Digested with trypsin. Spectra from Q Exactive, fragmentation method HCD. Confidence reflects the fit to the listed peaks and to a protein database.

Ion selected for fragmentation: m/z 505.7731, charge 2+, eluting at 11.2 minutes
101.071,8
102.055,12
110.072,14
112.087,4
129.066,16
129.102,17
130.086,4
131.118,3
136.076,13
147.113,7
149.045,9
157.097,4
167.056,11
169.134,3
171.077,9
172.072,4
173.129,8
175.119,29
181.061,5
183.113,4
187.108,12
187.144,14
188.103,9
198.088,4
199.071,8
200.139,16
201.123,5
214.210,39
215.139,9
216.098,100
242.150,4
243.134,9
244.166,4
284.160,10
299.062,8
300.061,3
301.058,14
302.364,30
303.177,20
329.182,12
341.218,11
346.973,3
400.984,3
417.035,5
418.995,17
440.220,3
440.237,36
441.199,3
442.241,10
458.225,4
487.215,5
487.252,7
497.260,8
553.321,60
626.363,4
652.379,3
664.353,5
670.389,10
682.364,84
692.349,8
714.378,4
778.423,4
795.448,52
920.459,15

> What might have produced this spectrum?
- TNIELHQR - firm, 99%

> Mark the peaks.
101.071 immonium Q; 102.055 immonium E; 110.072 immonium H; 112.087 immonium R-NH3; 175.119 y1; 188.103 a2; 198.088 b2-H2O; 199.071 b2-NH3; 215.139 int IE-CO; 216.098 b2; 243.134 int IE; 303.177 y2; 329.182 b3; 440.237 y3; 441.199 b4-NH3; 458.225 b4; 497.260 precursor-NH3²⁺; 553.321 y4; 664.353 y5-H2O; 682.364 y5; 778.423 y6-NH3; 795.448 y6

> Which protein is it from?
Biotin carboxylase (accC, A0A2S6F5U7), residues 416 to 423.

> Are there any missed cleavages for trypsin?
None were missed.